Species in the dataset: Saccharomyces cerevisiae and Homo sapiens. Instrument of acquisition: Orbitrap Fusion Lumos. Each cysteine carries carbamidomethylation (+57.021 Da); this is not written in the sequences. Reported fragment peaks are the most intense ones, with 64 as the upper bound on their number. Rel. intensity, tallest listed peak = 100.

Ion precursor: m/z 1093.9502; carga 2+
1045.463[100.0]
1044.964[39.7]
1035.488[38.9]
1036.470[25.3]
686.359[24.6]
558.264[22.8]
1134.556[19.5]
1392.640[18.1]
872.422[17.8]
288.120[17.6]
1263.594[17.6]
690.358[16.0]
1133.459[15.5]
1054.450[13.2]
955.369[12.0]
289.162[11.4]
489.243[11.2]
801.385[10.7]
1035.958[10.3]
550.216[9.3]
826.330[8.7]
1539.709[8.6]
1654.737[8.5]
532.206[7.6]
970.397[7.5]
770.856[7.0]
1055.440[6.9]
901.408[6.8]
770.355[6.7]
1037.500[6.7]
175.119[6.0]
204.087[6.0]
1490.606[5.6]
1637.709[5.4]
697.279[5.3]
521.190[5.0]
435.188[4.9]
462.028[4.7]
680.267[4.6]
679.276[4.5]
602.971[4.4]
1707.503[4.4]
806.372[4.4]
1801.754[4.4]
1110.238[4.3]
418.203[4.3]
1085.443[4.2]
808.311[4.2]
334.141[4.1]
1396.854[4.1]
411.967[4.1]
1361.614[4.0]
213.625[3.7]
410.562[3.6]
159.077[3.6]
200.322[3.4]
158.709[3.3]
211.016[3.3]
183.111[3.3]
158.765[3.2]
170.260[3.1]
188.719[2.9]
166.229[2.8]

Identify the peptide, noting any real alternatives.
TGEFDFEEVYADKS(+79.97)AENR
Est. probability: 0.99

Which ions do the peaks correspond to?
* 175.119 = y1
* 289.162 = y2
* 418.203 = y3
* 489.243 = y4
* 970.397 = y8
* 1133.459 = y9
* 1490.606 = y12
* 1637.709 = y13
* 159.077 = b2
* 288.120 = b3
* 435.188 = b4
* 550.216 = b5
* 697.279 = b6
* 826.330 = b7
* 955.369 = b8
* 1054.450 = b9
* 558.264 = y5-H3PO4
* 686.359 = y6-H3PO4
* 801.385 = y7-H3PO4
* 872.422 = y8-H3PO4
* 1035.488 = y9-H3PO4
* 1134.556 = y10-H3PO4
* 1263.594 = y11-H3PO4
* 1392.640 = y12-H3PO4
* 1539.709 = y13-H3PO4
* 770.355 = y13-H3PO4 2+
* 1654.737 = y14-H3PO4
* 901.408 = y15-H3PO4 2+
* 532.206 = b5-H2O
* 679.276 = b6-H2O
* 808.311 = b7-H2O
* 1044.964 = precursor-H3PO4 2+
* 1085.443 = precursor-NH3 2+
* 334.141 = int(GEF)
* 521.190 = int(DFEE)
* 770.856 = y13-H3PO4 2+ isotope
* 1055.440 = b9 isotope

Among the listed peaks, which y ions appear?
y1, y2, y3, y4, y8, y9, y12 and y13.